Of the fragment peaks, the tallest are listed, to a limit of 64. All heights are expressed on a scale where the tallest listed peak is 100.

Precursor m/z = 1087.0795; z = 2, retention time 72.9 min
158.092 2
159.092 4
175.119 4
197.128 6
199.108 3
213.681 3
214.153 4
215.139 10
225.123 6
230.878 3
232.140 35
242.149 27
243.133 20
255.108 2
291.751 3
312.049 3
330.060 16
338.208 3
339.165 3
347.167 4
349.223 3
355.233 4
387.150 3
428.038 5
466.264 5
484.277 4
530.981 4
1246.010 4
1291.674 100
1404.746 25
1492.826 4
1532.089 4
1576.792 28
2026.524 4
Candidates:
  ELLQLGDLPTSGQITLFDGR (prob. 90%)
PTMs: none
Molecular formula: C96H157N25O32
Calculated mass: 2172.1426 Da
Mass error: +0.8 ppm
Backbone bonds with an ion: 8 of 19
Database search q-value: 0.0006
Neutral mass: 2172.144 Da
Peak annotations:
y1 +R	175.119
y2 +G	232.140
y3 +D	347.167
y12	1291.674
y13 +L	1404.746
y15 +GD	1576.792
b2 +EL	243.133
b4 +LQ	484.277
y1-NH3	158.092
b2-H2O	225.123
b3-H2O	338.208
b4-H2O	466.264
a2	215.139
int. PT	199.108
int. LQ-CO	214.153
int. LQ	242.149
int. LLQ	355.233

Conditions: The sample was digested using trypsin.